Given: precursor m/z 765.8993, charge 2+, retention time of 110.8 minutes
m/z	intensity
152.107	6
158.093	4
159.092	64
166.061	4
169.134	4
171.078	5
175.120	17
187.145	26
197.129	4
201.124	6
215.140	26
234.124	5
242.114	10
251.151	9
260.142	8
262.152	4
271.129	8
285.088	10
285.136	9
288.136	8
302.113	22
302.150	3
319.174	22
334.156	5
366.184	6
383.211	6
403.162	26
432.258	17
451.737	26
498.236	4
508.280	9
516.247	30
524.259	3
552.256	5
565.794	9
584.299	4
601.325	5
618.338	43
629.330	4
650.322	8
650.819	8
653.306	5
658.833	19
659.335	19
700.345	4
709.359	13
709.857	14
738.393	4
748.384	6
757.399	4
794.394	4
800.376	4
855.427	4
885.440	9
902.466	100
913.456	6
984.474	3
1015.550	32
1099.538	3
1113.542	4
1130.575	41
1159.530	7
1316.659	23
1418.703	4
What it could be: {"LTWDIHFWLGSR": "99%"}
PTMs: none; Calculated monoisotopic mass: 1529.7779 Da; Explained intensity: 87%; Backbone bonds with an ion: 11 of 11; Protein's organism: Bombyx mori
Peak identities:
152.107	6	unknown
158.093	4	y1-NH3+
159.092	64	immonium W
166.061	4	unknown
169.134	4	unknown
171.078	5	unknown
175.120	17	y1+
187.145	26	a2+
197.129	4	b2-H2O+
201.124	6	unknown
215.140	26	b2+
234.124	5	unknown
242.114	10	unknown
251.151	9	internal-IH
260.142	8	internal-TW-CO
262.152	4	y2+
271.129	8	unknown
285.088	10	unknown
285.136	9	internal-HF
288.136	8	internal-TW
302.113	22	internal-WD
302.150	3	y3-NH3+
319.174	22	y3+
334.156	5	internal-FW
366.184	6	unknown
383.211	6	y6++
403.162	26	internal-TWD
432.258	17	y4+
451.737	26	y7++
498.236	4	b4-H2O+
508.280	9	y8++
516.247	30	b4+
524.259	3	unknown
552.256	5	internal-WDIH
565.794	9	y9++
584.299	4	internal-IHFW
601.325	5	unknown
618.338	43	y5+
629.330	4	b5+
650.322	8	y10-NH3++
650.819	8	y10-NH3++ isotope
653.306	5	unknown
658.833	19	y10++
659.335	19	y10++ isotope
700.345	4	y11-H2O++
709.359	13	y11++
709.857	14	y11++ isotope
738.393	4	unknown
748.384	6	b6-H2O+
757.399	4	unknown
794.394	4	unknown
800.376	4	unknown
855.427	4	unknown
885.440	9	y7-NH3+
902.466	100	y7+
913.456	6	b7+
984.474	3	unknown
1015.550	32	y8+
1099.538	3	b8+
1113.542	4	y9-NH3+
1130.575	41	y9+
1159.530	7	unknown
1316.659	23	y10+
1418.703	4	unknown

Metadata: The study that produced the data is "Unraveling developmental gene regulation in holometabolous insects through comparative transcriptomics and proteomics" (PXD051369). Source organism: Bombyx mori. Experimental condition: material: whole animal; time: pupa, day 3 post-pupation; stage: pupa. Digested with trypsin. Fragment spectra were generated by HCD and measured on Orbitrap Exploris 480.